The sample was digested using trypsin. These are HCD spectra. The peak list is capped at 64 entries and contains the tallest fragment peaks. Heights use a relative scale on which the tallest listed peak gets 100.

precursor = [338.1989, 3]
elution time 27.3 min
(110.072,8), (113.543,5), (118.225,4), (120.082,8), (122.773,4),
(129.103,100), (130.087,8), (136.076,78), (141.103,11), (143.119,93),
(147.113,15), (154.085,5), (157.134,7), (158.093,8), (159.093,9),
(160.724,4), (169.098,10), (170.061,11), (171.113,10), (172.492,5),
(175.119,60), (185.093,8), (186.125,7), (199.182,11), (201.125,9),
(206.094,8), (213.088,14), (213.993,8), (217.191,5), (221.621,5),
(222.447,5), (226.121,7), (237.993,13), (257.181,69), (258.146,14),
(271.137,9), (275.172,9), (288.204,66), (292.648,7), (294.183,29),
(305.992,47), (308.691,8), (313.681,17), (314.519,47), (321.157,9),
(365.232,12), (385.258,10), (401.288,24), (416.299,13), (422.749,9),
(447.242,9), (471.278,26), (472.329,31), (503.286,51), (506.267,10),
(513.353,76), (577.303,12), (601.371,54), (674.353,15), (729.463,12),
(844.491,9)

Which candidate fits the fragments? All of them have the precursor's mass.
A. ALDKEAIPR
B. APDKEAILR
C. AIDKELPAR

B, APDKEAILR.

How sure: 0.99
Interpreted peaks:
ion	m/z
a2	141.103
y1-17	158.093
b2	169.098
y1	175.119
b5^2	271.137
y2	288.204
y8^3	314.519
y6^2	365.232
y3	401.288
y7^2	422.749
y8^2	471.278
y4	472.329
y5	601.371
y6	729.463
y7	844.491